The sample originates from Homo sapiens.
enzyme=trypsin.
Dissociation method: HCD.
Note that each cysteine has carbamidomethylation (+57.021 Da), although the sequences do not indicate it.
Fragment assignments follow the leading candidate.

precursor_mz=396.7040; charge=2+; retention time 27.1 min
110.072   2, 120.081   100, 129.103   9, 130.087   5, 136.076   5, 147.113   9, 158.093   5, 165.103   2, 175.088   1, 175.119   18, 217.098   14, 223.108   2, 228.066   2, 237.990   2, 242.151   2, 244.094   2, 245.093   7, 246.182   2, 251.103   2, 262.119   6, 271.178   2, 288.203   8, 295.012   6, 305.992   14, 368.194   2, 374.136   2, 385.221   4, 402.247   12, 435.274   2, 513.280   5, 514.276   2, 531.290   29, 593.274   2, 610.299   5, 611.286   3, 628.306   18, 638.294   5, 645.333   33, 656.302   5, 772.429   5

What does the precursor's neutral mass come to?
Mass (neutral) 791.393 Da, computed as (m/z − 1.00728) × 2.

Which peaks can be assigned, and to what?
175.119: y1
288.203: y2
402.247: y3
531.290: y4
645.333: y5
262.119: b2
158.093: y1-NH3
271.178: y2-NH3
385.221: y3-NH3
513.280: y4-H2O
628.306: y5-NH3
245.093: b2-NH3
374.136: b3-NH3
244.094: internal NE
120.081: imm. F

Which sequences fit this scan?
FNENLR
P(correct): 0.99
Not ruled out: none found

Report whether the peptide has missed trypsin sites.
No site was missed.

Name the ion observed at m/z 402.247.
The ion at m/z 402.247 is y3, corresponding to the last 3 residues (NLR), charge 1+.

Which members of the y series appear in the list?
y1, y2, y3, y4 and y5.

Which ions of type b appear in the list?
b2.